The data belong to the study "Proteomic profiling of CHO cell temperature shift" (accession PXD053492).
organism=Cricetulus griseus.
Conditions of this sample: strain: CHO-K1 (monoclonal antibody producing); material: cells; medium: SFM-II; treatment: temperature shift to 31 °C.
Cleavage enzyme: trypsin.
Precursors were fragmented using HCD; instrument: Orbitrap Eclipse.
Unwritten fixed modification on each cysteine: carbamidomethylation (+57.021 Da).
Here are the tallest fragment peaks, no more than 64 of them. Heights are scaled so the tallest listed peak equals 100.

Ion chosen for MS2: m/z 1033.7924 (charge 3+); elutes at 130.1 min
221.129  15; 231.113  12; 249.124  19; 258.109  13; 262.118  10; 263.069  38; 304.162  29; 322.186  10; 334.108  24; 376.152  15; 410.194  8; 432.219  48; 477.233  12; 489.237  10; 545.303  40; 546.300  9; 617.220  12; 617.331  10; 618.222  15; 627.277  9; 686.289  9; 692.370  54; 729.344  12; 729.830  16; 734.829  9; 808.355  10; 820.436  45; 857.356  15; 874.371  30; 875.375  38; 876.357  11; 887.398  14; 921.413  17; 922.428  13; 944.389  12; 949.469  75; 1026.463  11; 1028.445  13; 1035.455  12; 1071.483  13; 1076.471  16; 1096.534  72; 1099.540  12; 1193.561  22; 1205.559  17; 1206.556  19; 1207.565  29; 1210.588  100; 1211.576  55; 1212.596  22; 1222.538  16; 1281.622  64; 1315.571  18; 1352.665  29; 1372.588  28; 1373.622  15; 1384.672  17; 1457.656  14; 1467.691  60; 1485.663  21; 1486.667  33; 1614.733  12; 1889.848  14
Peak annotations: 304.162 y2, 432.219 y3, 545.303 y4, 692.370 y5, 820.436 y6, 949.469 y7, 1096.534 y8, 1210.588 y9, 1281.622 y10, 1352.665 y11, 1467.691 y12, 1614.733 y13, 249.124 b2, 477.233 b4, 875.375 b7, 1071.483 b9, 1315.571 b11, 1372.588 b12, 1485.663 b13, 874.371 b15^2, 1193.561 y9-NH3, 231.113 b2-H2O, 857.356 b7-H2O, 221.129 a2, 258.109 internal-EQ, 262.118 internal-NF, 263.069 internal-M[Oxidation]D, 334.108 internal-M[Oxidation]DA, 376.152 internal-IM[Oxidation]D, 1486.667 b13 13C
Possible identities: {"FTLDCTHPVEDGIM[Oxidation]DAANFEQFLQER": 0.99}
PTMs: oxidation on M14 | Elemental formula: C134H199N35O46S2 | Precursor error: -6.3 ppm | Share of listed intensity explained: 67% | Bonds covered: 18 of 25 | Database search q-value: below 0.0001 | Species: Cricetulus griseus | Neutral mass: 3098.355 Da | Order not fixed by the main ion series: F1-T2, L3-D4, C5-H7, P8-V9, E10-D11, E25-R26